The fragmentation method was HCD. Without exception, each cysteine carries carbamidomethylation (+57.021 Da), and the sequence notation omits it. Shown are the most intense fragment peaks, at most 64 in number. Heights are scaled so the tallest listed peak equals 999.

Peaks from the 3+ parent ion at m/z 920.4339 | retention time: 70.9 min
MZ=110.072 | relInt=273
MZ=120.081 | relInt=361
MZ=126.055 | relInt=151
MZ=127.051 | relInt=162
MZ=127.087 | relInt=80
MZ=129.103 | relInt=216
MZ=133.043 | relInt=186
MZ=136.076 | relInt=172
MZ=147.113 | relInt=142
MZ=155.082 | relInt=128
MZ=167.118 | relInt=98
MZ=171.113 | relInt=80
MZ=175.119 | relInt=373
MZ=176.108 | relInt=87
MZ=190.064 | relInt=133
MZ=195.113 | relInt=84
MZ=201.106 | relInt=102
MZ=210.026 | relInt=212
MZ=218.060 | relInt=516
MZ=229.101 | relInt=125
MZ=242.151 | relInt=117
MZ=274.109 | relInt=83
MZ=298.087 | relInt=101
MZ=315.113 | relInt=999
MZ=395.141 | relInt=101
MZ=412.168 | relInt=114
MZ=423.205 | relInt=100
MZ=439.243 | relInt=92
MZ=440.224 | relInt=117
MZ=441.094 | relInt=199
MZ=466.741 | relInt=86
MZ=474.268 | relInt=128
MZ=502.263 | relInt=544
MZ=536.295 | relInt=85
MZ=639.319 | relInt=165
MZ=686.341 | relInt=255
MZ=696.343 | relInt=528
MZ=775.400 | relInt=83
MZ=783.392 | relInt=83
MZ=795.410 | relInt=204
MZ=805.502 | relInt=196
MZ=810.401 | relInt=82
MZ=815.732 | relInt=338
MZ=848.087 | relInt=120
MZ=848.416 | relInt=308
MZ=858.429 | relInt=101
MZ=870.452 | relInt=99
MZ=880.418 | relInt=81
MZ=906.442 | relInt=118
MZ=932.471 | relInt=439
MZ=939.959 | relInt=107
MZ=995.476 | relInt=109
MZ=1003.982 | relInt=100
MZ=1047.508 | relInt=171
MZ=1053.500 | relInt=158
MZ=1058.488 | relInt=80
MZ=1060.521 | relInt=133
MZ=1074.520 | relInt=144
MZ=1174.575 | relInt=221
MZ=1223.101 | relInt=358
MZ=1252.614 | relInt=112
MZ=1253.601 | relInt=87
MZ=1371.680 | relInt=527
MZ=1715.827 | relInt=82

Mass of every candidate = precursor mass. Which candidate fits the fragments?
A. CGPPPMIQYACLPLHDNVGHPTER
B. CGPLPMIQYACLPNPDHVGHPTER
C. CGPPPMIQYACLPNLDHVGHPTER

CGPPPMIQYACLPNLDHVGHPTER, labeled C.

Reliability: high
Fragment ions: y1 = 175.12 | y4 = 502.26 | y5 = 639.32 | y6 = 696.34 | y7 = 795.41 | y8 = 932.47 | y8 2+ = 466.74 | y9 = 1047.51 | y12 = 1371.68 | y12 2+ = 686.34 | y15 = 1715.83 | y15 2+ = 858.43 | y16 2+ = 939.96 | y17 2+ = 1003.98 | y18 2+ = 1060.52 | y20 2+ = 1174.58 | y21 2+ = 1223.10 | y21 3+ = 815.73 | y22 3+ = 848.09 | b2 = 218.06 | b3 = 315.11 | b4 = 412.17 | y17-NH3 2+ = 995.48 | a1 = 133.04 | a2 = 190.06 | internal GP-CO = 127.09 | internal GP = 155.08 | internal PP-CO = 167.12 | internal PP = 195.11 | internal PM-CO = 201.11 | internal PM = 229.10 | internal IQ = 242.15 | internal YAC = 395.14 | internal PPPM = 423.21 | internal PPPMI = 536.30 | imm(H) = 110.07 | imm(Y) = 136.08 | y22 3+ iso1 = 848.42